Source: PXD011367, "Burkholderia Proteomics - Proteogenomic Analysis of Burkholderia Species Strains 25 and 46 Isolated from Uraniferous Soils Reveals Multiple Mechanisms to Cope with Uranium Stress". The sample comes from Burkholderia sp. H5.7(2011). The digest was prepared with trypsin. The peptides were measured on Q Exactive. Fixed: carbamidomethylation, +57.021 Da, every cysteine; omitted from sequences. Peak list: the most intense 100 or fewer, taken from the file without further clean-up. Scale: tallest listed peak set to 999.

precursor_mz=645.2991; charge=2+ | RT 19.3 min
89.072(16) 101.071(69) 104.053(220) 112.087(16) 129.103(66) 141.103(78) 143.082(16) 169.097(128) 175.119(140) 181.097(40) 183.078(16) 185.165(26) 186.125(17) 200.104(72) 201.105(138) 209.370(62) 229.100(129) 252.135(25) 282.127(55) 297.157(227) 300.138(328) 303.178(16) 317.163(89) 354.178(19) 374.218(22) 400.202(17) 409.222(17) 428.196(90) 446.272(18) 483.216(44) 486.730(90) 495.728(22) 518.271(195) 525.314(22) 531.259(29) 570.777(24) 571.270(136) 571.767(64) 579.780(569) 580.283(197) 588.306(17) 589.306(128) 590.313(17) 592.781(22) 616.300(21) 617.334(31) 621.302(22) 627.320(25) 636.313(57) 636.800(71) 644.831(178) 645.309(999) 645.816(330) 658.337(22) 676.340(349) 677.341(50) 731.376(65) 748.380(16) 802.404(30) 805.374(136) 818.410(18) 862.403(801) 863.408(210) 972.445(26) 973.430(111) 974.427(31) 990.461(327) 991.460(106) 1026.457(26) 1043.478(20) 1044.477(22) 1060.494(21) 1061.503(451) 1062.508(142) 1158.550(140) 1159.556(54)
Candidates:
- MPAQGESAGSAQR: firm, 99%
Modified residues: none | Mass error: +0.5 ppm | Explained intensity: 72% | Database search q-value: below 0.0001 | Protein: Tol-Pal system protein TolB (tolB, A0A124LB49) | Observed mass: 1288.584 Da
Assigned peaks: 862.403 is y9 | 579.780 is y12^2 | 1061.503 is y11 | 676.340 is y7 | 300.138 is b3 | 990.461 is y10 | 297.157 is int(PAQ) | 104.053 is imm M | 863.408 is y9+i | 580.283 is y12^2+i | 518.271 is y5 | 1062.508 is y11+i | 175.119 is y1 | 1158.550 is y12 | 201.105 is a2 | 571.270 is y12-17^2 | 805.374 is y8 | 229.100 is b2 | 169.097 is int(PA) | 589.306 is y6 | 973.430 is y10-17 | 991.460 is y10+i | 486.730 is y10-18^2 | 428.196 is b4 | 141.103 is int(PA-28) | 200.104 is int(AQ) | 101.071 is imm Q | 571.767 is y12-17^2+i | 282.127 is b3-18 | 1159.556 is y12+i | 677.341 is y7+i | 974.427 is y10-17+i | 531.259 is y11^2 | 972.445 is y10-18 | 570.777 is y12-18^2 | 1044.477 is y11-17 | 658.337 is y7-18 | 495.728 is y10^2 | 374.218 is y3 | 1043.478 is y11-18 | 354.178 is int(PAQG) | 590.313 is y6+i | 400.202 is a4 | 303.178 is y2 | 112.087 is imm R-17